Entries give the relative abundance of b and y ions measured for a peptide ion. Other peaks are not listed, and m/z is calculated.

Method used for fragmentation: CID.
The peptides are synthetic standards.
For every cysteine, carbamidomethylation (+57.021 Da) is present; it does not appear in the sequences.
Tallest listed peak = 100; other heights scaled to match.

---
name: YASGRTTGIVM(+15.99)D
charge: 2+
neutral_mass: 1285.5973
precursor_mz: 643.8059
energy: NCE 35
mz: [235.108, 281.080, 322.140, 380.149, 454.729, 483.240, 493.233, 503.769, 526.756, 535.262, 550.254, 562.274, 577.287, 636.310, 651.302, 737.358, 752.349, 794.379, 907.463, 908.451, 965.472, 1006.532, 1052.504]
rel: [5.0, 33.0, 2.0, 47.0, 3.0, 1.0, 3.0, 10.0, 20.0, 7.0, 11.0, 8.0, 68.0, 8.0, 3.0, 16.0, 3.0, 8.0, 100.0, 41.0, 5.0, 73.0, 17.0]
annotation: ["b2", "y2", "b3", "y3", "y8++", "y9++", "y4", "b10++", "y10++", "b5", "y5", "y11++", "b11++", "b6", "y6", "b7", "y7", "b8", "b9", "y8", "y9", "b10", "y10"]

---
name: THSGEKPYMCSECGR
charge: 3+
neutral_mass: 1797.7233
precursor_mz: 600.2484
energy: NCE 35
mz: [239.114, 326.146, 392.171, 450.714, 512.210, 516.234, 521.214, 580.220, 608.246, 640.305, 644.268, 737.358, 768.276, 780.816, 899.317, 900.421, 1159.433]
rel: [14.0, 2.0, 3.0, 2.0, 2.0, 2.0, 3.0, 9.0, 4.0, 2.0, 5.0, 35.0, 7.0, 100.0, 3.0, 2.0, 7.0]
annotation: ["b2", "b3", "y3", "b8++", "b5", "b9++", "y4", "y9++", "y5", "b6", "y10++", "b7", "y6", "y13++", "y7", "b8", "y9"]

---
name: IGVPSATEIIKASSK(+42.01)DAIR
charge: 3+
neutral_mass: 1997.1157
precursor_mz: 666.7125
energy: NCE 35
mz: [270.181, 622.372, 737.417, 772.936, 816.452, 855.967, 864.978, 914.512, 943.023]
rel: [3.0, 2.0, 1.0, 1.0, 2.0, 2.0, 100.0, 3.0, 6.0]
annotation: ["b3", "y11++", "y13++", "y14++", "y15++", "b17++", "y16++", "y17++", "y18++"]

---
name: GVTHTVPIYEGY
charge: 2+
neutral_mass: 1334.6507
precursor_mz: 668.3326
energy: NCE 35
mz: [239.103, 368.145, 484.764, 496.251, 531.209, 539.764, 549.285, 577.796, 595.320, 639.822, 644.293, 692.373, 741.345, 805.457, 968.520, 1097.563, 1154.584]
rel: [17.0, 9.0, 7.0, 12.0, 36.0, 1.0, 37.0, 88.0, 93.0, 5.0, 3.0, 3.0, 100.0, 52.0, 40.0, 37.0, 16.0]
annotation: ["y2", "y3", "b9++", "b5", "y4", "y9++", "b10++", "b11++", "b6", "y11++", "y5", "b7", "y6", "b8", "b9", "b10", "b11"]

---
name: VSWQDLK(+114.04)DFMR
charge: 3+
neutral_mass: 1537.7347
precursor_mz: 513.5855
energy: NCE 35
mz: [175.119, 187.108, 306.159, 405.700, 453.228, 462.242, 486.251, 501.246, 543.764, 568.255, 583.785, 616.273, 617.299, 676.824, 720.340, 729.357, 810.393, 923.477, 1038.504]
rel: [3.0, 12.0, 5.0, 39.0, 14.0, 29.0, 8.0, 18.0, 5.0, 41.0, 7.0, 9.0, 3.0, 100.0, 64.0, 7.0, 6.0, 1.0, 4.0]
annotation: ["y1", "b2", "y2", "y5++", "y3", "y6++", "b7++", "b4", "b8++", "y4", "y8++", "b5", "b9++", "y9++", "y10++", "b6", "y5", "y6", "y7"]

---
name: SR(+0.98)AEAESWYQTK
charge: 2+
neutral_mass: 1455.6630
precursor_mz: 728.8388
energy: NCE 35
mz: [245.124, 248.160, 316.162, 323.146, 376.219, 445.204, 459.701, 471.222, 516.241, 539.282, 541.233, 571.262, 605.262, 606.780, 645.284, 655.786, 685.323, 812.394, 918.395, 941.436, 1012.473, 1081.458, 1141.516, 1209.517, 1212.553, 1310.565]
rel: [8.0, 13.0, 18.0, 2.0, 21.0, 10.0, 1.0, 5.0, 5.0, 51.0, 1.0, 9.0, 5.0, 10.0, 12.0, 12.0, 26.0, 63.0, 17.0, 54.0, 52.0, 12.0, 54.0, 15.0, 100.0, 11.0]
annotation: ["b2", "y2", "b3", "b6++", "y3", "b4", "b8++", "y7++", "b5", "y4", "b9++", "y9++", "b10++", "y10++", "b6", "b11++", "y11++", "y6", "b8", "y7", "y8", "b9", "y9", "b10", "y10", "b11"]